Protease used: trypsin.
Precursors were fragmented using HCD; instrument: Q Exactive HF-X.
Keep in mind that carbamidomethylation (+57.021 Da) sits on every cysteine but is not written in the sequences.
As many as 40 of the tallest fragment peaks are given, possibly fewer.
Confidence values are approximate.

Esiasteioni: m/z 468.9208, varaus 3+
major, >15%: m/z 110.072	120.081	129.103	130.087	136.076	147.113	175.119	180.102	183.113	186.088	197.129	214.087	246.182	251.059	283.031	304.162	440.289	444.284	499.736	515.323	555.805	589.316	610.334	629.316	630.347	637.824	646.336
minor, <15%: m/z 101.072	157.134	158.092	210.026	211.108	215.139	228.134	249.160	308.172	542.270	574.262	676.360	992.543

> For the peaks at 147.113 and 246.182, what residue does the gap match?
It works out to 99.069, which fits valine (V) (residue mass 99.068).

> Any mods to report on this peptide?
No.

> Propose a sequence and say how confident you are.
LNGQSFKDAPTVK - confident, 99%

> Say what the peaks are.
[(101.072, "Imm-Q"), (120.081, "Imm-F"), (129.103, "y1-H2O"), (130.087, "y1-NH3"), (147.113, "y1"), (158.092, "internal-GQ-CO"), (186.088, "internal-GQ"), (211.108, "b2-NH3"), (228.134, "b2"), (246.182, "y2"), (249.160, "y5-H2O++"), (444.284, "y4"), (515.323, "y5"), (589.316, "y11++"), (630.347, "y6"), (637.824, "y12-NH3++"), (646.336, "y12++"), (992.543, "y9")]

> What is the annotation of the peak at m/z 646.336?
m/z 646.336 is assigned as y12++, that is, the last 12 residues (NGQSFKDAPTVK), charge 2+.

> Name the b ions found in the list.
b2.

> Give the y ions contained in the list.
y1, y2, y4, y5, y6, y9, y11 and y12.

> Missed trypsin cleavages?
Number missed: 1, directly after K7.